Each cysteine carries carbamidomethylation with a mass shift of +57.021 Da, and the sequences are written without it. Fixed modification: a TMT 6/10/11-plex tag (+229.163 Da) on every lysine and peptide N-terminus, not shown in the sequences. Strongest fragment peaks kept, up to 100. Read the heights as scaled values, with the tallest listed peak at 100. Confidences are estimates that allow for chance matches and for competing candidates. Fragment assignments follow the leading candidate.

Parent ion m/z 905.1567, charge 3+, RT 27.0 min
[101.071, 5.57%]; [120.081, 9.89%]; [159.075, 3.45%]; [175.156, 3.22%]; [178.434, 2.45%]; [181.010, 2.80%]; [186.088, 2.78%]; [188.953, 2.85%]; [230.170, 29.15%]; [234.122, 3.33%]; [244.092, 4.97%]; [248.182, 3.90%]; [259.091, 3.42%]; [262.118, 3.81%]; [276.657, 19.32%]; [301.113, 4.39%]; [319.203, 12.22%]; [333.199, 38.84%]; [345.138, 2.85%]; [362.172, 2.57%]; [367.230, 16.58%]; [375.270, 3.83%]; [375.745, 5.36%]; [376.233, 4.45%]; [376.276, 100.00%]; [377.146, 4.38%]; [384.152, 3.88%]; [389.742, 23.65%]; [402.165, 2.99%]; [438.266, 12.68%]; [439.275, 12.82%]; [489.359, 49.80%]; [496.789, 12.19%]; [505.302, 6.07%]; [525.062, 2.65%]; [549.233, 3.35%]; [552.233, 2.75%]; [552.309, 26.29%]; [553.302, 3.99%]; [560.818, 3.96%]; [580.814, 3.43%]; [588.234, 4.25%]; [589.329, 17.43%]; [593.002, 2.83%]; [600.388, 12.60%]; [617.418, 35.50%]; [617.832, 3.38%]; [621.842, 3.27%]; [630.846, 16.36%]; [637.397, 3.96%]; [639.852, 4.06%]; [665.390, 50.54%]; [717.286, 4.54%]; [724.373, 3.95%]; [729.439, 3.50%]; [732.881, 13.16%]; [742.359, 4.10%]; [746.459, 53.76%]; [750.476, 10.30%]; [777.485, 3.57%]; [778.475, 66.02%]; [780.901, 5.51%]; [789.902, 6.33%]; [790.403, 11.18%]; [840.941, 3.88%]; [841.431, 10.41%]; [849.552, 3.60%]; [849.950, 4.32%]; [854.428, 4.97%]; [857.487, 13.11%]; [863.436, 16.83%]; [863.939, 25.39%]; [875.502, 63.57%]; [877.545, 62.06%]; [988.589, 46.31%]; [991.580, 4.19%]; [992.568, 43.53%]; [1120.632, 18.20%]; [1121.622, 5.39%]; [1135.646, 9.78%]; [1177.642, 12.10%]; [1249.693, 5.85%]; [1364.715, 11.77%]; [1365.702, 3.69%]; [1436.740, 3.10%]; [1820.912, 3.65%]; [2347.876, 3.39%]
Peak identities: 376.276: y1, 489.359: y2, 617.418: y3, 746.459: y4, 875.502: y5, 988.589: y6, 1135.646: y7, 1249.693: y8, 1364.715: y9, 367.230: b1, 438.266: b2, 552.309: b3, 276.657: b3^2, 665.390: b4, 333.199: b4^2, 778.475: b5, 389.742: b5^2, 877.545: b6, 439.275: b6^2, 992.568: b7, 496.789: b7^2, 1120.632: b8, 560.818: b8^2, 1177.642: b9, 589.329: b9^2, 639.852: b10^2, 732.881: b12^2, 789.902: b13^2, 863.436: b14^2, 600.388: y3-NH3, 729.439: y4-NH3, 857.487: y5-H2O, 580.814: b9-NH3^2, 630.846: b10-H2O^2, 724.373: b12-NH3^2, 780.901: b13-H2O^2, 854.428: b14-H2O^2, 637.397: a4, 750.476: a5, 849.552: a6, 159.075: GT internal, 186.088: AN internal, 234.122: NF-CO internal, 244.092: DQ internal, 259.091: EE internal, 262.118: NF internal, 301.113: DQG internal, 345.138: GTAD internal, 377.146: DNF internal, 101.071: Q immonium, 120.081: F immonium, 230.170: cleaved tag, 790.403: b13^2 iso1, 863.939: b14^2 iso1
Potential peptides: {"HANLLVDQGTADNFLEEQLK": 0.99}
Modified residues: only the fixed ones
Precursor mass error: -0.2 ppm
Cleavages seen: 19 of 19
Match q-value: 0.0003
Measured neutral mass: 2712.448 Da
Residues the ladder does not order: none

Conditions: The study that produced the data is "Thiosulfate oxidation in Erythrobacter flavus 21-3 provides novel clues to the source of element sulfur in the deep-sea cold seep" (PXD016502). The sample is from Qipengyuania flava. Sample conditions: strain: 21-3; genome: CP032228; material: cells; genotype: wild type; medium: 2216E marine broth in artificial seawater. Proteins were digested with trypsin. The instrument in this experiment was Q Exactive Plus; ions were fragmented by HCD.